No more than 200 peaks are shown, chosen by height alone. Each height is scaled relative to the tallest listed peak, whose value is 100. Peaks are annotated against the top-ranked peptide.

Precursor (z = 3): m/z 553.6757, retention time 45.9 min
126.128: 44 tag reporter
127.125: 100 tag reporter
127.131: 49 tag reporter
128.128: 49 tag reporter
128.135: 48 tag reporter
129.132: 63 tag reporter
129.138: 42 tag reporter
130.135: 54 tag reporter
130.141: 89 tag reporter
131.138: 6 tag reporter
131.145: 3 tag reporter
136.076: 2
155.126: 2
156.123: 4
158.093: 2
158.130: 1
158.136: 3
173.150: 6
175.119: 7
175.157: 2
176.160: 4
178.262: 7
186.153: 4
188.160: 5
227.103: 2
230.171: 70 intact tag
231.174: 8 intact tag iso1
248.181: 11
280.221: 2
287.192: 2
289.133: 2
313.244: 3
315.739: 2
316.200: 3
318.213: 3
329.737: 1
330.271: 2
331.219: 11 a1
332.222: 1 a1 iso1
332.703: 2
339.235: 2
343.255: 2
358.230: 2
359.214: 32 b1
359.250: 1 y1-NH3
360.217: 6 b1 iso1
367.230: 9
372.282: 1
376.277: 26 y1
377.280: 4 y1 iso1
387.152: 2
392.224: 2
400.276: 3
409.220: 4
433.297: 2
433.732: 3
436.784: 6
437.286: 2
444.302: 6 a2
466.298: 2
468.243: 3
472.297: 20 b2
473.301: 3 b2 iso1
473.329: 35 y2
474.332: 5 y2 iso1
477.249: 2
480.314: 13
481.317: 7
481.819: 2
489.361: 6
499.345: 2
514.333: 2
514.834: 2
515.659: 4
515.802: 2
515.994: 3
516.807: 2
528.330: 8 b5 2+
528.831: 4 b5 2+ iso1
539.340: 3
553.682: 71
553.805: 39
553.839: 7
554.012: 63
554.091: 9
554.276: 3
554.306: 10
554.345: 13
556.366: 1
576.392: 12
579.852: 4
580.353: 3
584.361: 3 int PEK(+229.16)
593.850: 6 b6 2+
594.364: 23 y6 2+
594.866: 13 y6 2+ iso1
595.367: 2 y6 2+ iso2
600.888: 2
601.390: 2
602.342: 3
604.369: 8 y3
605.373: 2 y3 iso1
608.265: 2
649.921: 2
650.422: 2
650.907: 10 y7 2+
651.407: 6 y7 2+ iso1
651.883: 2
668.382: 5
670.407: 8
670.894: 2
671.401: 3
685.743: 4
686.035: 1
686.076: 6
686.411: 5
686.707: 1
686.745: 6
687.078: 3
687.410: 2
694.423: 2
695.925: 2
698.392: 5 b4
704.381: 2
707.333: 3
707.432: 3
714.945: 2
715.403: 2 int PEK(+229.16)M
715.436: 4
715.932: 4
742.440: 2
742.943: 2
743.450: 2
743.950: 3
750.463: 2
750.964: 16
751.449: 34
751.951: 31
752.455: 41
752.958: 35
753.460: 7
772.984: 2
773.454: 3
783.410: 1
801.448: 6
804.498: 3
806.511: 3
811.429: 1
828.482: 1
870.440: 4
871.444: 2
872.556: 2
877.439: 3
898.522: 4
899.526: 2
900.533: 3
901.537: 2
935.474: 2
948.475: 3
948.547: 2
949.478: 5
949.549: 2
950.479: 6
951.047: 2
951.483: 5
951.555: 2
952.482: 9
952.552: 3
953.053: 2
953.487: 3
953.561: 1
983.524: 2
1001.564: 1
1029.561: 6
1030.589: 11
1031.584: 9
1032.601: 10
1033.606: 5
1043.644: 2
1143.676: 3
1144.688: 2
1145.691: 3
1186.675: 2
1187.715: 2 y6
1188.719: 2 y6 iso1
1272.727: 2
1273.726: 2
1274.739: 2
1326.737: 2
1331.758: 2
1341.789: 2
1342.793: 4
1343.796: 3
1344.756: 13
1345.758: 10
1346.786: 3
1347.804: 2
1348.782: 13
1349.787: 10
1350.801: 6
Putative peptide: (+229.16)-ELPEK(+229.16)MPK(+229.16)
Confidence in the match: almost certain
Monoisotopic mass: 1658.0045 Da
Error: +0.4 ppm
Explained intensity: 49%
Cleavages seen: 6 of 7
Neutral mass: 1658.005 Da
Order taken from the database: P3-E4

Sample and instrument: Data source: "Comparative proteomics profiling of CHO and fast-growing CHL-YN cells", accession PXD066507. Sample organism: Cricetulus griseus. Conditions of this sample: tmt channels: CHO-K1-IgG cells, CHL-YN-IgG cells, lung tissue (triplicates); fraction: 12. Protein digestion was performed with trypsin. The fragmentation method was HCD, and the measurements were made on Orbitrap Fusion Lumos.